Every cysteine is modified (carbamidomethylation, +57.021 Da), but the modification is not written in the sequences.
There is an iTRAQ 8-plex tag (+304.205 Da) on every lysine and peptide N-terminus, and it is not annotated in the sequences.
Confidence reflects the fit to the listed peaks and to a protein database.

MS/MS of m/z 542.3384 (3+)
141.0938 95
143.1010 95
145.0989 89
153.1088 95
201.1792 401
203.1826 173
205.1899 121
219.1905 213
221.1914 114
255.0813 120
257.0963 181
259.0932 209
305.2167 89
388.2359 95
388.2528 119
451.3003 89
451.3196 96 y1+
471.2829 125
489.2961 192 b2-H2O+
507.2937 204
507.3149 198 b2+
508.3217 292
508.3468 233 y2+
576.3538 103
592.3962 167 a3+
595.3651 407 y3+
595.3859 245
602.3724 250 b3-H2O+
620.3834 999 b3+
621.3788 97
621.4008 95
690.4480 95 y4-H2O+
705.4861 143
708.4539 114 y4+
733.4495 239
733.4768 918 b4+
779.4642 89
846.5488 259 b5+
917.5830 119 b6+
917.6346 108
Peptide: TTLLLALSGK, very high, 99%
Modifications: only the fixed ones | Elemental formula: C60[13C]14H133N17[15N]2O20 | Theoretical neutral mass: 1624.0385 Da | Share of listed intensity explained: 50%

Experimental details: The sample analysed here came from Arachis hypogaea. Sample conditions: run type: fraction series; material: shell; extract: high-pH reversed-phase peptide fraction; itraq channels: mixed treatment conditions. Proteolysis was carried out with trypsin. The mass spectrometer used for acquisition was TripleTOF 5600.